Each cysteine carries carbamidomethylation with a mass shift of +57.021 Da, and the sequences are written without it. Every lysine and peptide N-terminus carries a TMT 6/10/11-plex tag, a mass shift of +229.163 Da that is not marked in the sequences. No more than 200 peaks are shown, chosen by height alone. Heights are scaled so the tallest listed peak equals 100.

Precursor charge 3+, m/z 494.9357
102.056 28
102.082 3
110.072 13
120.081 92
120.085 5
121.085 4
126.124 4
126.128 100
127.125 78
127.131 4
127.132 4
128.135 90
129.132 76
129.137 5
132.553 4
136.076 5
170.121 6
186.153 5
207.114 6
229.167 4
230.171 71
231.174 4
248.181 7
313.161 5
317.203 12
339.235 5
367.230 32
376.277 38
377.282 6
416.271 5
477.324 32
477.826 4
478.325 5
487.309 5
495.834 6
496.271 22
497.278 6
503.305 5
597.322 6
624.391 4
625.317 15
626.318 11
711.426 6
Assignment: HEEFSFTK [confident]
Chemical formula: C63[13C]8H105N13[15N]2O19
Calculated mass: 1481.7920 Da
Mass error: -4.5 ppm
Share of listed intensity explained: 87%
Bonds covered: 6 of 7
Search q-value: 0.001
Source protein: Collagen alpha-6(VI) chain isoform X1 (LOC100535278, A0AC58H351)
Neutral mass: 1481.785 Da
Peptide ends: one end was not made by the enzyme
Stretches of unproven order: none
Explained peaks: 102.056 imm. E, 110.072 imm. H, 120.081 imm. F, 121.085 imm. F 13C, 126.124 reporter, 126.128 reporter, 127.125 reporter, 127.131 reporter, 127.132 reporter, 128.135 reporter, 129.132 reporter, 129.137 reporter, 230.171 whole tag, 231.174 whole tag 13C, 313.161 b3++, 339.235 a1, 367.230 b1, 376.277 y1, 377.282 y1 13C, 477.324 y2, 478.325 y2 13C, 597.322 a3, 624.391 y3, 625.317 b3, 626.318 b3 13C, 711.426 y4

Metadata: The specimen is from Danio rerio. The sample: material: liver; time: 21 days exposure. Cleavage enzyme: trypsin. Data acquired on Q Exactive.